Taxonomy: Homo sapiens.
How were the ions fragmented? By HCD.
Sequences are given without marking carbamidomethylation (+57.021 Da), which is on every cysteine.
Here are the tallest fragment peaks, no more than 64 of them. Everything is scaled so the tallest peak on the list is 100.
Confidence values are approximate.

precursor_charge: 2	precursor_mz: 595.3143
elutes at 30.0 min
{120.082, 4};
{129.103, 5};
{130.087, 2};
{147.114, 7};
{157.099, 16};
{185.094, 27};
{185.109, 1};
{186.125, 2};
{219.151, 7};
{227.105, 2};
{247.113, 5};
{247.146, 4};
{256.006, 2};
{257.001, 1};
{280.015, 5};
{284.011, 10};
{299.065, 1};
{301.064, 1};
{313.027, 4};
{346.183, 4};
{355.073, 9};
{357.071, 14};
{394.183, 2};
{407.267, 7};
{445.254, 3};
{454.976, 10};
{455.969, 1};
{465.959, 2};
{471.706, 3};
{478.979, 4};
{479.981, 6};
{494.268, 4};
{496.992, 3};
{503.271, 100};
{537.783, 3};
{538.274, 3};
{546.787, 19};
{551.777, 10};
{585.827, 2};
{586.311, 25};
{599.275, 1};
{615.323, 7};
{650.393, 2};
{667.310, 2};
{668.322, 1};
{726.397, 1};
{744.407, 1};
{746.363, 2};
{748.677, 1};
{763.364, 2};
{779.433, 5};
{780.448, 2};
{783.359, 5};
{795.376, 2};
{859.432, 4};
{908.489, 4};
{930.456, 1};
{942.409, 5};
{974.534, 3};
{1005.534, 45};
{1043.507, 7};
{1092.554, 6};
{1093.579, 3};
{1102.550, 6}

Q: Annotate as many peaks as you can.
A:
| m/z | ion |
|---|---|
| 503.271 | y8^2 |
| 1005.534 | y8 |
| 185.094 | b2 |
| 586.311 | parent-H2O^2 |
| 546.787 | y9^2 |
| 157.099 | a2 |
| 147.114 | y1 |
| 1043.507 | b9 |
| 407.267 | y3 |
| 129.103 | y1-H2O |
| 779.433 | y6 |
| 783.359 | b7 |
| 120.082 | F immonium |
| 494.268 | y8-H2O^2 |
| 537.783 | y9-H2O^2 |
| 538.274 | y9-NH3^2 |
| 130.087 | y1-NH3 |
| 650.393 | y5 |
| 227.105 | internal-PE |
| 599.275 | internal-PEEKD |

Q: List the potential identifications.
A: {"PSPEEKDFLK": 0.99}

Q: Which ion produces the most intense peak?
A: That peak, m/z 503.271, is y8^2: the last 8 residues (PEEKDFLK), charge 2+.

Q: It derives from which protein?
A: G-patch domain and KOW motifs-containing protein (GPKOW, Q92917), residues 41 to 50.

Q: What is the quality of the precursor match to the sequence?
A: Calculation gives m/z 595.3086, hence an error of +9.6 ppm.

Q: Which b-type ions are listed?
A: b2, b7 and b9.